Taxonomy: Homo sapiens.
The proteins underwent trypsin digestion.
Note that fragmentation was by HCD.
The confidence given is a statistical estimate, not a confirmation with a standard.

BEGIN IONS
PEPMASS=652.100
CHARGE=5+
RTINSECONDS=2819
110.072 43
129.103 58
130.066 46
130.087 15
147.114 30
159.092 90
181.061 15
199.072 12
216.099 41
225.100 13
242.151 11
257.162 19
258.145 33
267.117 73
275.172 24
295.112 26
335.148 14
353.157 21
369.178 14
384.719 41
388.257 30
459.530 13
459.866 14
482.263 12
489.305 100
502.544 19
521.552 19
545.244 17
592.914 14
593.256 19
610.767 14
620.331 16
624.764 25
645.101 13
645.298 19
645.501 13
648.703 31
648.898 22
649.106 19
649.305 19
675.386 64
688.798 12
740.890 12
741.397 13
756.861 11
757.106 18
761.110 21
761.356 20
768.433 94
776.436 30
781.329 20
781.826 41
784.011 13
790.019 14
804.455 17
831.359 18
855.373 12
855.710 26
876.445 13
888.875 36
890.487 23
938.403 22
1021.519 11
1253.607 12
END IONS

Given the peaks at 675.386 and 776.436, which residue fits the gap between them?
Observed 101.050, residue mass 101.048, matched to threonine (T).

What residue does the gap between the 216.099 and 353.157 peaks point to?
They sit 137.058 apart, and that matches histidine (H) (residue mass 137.059).

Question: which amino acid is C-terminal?
Lysine, i.e. K.

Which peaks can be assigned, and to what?
147.114,y1
275.172,y2
388.257,y3
489.305,y4
675.386,y5
776.436,y6
1021.519,y8
1253.607,y10
740.890,y12^2
876.445,y15^2
216.099,b2
353.157,b3
624.764,b11^2
688.798,b12^2
459.530,b12^3
502.544,b13^3
781.826,b14^2
521.552,b14^3
831.359,b15^2
888.875,b16^2
592.914,b16^3
938.403,b17^2
129.103,y1-H2O
130.087,y1-NH3
257.162,y2-H2O
258.145,y2-NH3
199.072,b2-NH3
335.148,b3-H2O
648.703,p-NH3^5
225.100,internal HS
242.151,internal LQ
110.072,H immonium
159.092,W immonium
459.866,b12^3+i
648.898,p-NH3^5+i
741.397,y12^2+i

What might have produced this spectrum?
SQHSSSSSHWHQEGVDVKTMMNTWTLQK
Match confidence: highly likely, 90%

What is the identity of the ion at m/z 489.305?
At m/z 489.305 the ion is y4, which denotes the last 4 residues (TLQK), charge 1+.